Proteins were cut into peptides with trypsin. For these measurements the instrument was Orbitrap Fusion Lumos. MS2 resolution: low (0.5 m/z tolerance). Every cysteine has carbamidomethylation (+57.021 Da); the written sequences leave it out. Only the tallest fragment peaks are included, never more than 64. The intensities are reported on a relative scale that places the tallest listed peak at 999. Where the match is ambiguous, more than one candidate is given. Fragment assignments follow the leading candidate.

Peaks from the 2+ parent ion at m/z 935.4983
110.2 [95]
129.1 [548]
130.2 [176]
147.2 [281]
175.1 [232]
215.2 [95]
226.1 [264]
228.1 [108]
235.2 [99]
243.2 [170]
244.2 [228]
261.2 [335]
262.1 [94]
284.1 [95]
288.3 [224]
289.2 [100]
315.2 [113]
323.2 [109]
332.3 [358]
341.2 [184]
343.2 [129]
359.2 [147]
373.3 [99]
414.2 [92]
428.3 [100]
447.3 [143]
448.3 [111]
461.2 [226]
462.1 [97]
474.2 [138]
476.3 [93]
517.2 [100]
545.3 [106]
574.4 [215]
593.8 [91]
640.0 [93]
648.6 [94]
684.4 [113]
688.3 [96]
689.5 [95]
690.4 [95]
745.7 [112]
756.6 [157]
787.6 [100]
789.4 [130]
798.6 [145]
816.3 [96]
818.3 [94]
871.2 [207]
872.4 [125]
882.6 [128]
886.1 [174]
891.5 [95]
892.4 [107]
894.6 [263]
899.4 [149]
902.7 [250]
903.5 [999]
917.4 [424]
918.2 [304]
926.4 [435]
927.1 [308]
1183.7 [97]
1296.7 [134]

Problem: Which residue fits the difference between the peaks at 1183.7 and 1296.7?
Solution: The two peaks differ by 113.0; this matches leucine or isoleucine (L/I), residue mass 113.1.

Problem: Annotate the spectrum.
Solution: 129.1 y(1)-H2O; 147.2 y(1); 243.2 y(2)-H2O; 244.2 y(2)-NH3; 261.2 y(2); 315.2 y(3)-NH3; 332.3 y(3); 341.2 b(3)-H2O; 359.2 b(3); 428.3 a(4); 461.2 y(4); 462.1 y(4) 13C; 574.4 y(5); 684.4 b(6); 756.6 y(13) 2+; 871.2 y(15) 2+; 926.4 precursor-H2O 2+; 1183.7 b(10); 1296.7 b(11)

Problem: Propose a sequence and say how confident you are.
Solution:
1) ETQPIDRETLLLEANK | 99%

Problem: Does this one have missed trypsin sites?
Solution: Yes, 1: after R7.

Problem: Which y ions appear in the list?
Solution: y1, y2, y3, y4, y5, y13 and y15.

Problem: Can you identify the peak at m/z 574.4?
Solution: m/z 574.4, ion y(5), the last 5 residues (LEANK), charge 1+.

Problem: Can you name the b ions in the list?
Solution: b3, b6, b10 and b11.